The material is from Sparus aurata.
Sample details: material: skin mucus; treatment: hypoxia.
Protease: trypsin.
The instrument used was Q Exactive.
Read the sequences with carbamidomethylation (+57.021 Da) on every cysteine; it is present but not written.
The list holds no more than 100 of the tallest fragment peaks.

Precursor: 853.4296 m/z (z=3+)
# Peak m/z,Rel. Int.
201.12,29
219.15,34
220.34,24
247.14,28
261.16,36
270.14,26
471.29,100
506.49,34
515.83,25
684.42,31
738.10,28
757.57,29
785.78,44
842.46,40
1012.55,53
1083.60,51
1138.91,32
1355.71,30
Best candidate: TSVLQSELQSCNQLQELEPLNK, possible
Fragment ions:
- 261.16: y2
- 471.29: y4
- 842.46: y7
- 1083.60: y9
- 270.14: b3-18